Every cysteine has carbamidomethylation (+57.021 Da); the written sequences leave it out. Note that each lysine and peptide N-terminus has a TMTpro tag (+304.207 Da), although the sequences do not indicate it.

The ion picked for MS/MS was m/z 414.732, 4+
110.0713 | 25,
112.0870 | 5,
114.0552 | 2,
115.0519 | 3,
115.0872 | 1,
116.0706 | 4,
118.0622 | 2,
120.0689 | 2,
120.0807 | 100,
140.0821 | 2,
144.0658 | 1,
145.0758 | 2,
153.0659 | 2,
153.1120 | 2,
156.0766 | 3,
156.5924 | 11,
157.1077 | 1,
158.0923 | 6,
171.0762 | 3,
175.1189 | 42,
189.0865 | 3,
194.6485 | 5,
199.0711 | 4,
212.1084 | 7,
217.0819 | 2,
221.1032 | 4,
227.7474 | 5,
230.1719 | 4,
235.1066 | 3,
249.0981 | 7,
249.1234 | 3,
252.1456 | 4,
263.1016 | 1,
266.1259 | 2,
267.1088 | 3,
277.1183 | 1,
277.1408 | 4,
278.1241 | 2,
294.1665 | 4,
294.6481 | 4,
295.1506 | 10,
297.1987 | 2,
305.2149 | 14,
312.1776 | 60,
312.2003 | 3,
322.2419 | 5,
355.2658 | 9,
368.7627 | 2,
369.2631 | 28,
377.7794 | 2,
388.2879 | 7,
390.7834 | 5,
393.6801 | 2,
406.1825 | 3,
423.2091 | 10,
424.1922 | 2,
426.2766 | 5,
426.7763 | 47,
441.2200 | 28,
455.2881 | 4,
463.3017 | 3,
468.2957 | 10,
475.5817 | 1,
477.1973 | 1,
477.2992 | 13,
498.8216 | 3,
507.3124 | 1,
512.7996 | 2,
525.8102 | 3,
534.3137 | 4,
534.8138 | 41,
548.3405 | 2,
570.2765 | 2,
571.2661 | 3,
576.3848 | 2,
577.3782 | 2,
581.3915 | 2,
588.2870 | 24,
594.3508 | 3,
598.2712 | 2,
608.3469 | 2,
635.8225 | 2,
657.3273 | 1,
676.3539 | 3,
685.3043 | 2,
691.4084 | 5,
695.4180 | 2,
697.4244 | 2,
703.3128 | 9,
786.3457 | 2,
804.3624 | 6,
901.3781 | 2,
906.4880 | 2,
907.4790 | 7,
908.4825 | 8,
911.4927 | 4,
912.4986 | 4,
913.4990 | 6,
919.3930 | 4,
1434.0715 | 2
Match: KDTDFEHR [0.99]
Modifications: only the fixed ones | Elemental formula: C60[13C]14H116N16[15N]4O22 | Calculated mass: 1654.8924 Da | Backbone bonds with an ion: 7 of 7 | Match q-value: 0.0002 | Protein: ATP-dependent 6-phosphofructokinase, liver type (PFKL, P17858) | Protein positions: 727-734 | Species: Homo sapiens
Annotated peaks:
ion	m/z
imm(F)	120.08
y2	312.18
b2++	426.78
y1	175.12
b4++	534.81
y3	441.22
b1++	369.26
imm(H)	110.07
y4	588.29
cleaved tag	305.21
b3++	477.30
y2++	156.59
b3-H2O++	468.30
y3-H2O	423.21
y2-NH3	295.15
y5	703.31
y3-H2O++	212.11
EH-H2O internal	249.10
y1-NH3	158.09
y6	804.36
imm(R-NH3)	112.09
y2-H2O	294.17
y4++	294.65
y7	919.39
DT-H2O internal	199.07
b4-H2O++	525.81
EH internal	267.11
DF-CO internal	235.11
FE-CO internal	249.12
DT-CO internal	189.09
y4-NH3	571.27
DT internal	217.08
y4-H2O	570.28
y7-H2O	901.38
y5-H2O	685.30
y6-H2O++	393.68
y6-H2O	786.35
y3-NH3	424.19
b5++	608.35
FE internal	277.12
y1-H2O	157.11
DF internal	263.10

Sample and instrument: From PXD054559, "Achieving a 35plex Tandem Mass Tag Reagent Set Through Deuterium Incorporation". The sample analysed here came from Homo sapiens. Peptides were generated by digestion with trypsin. Tandem mass spectra were obtained by HCD.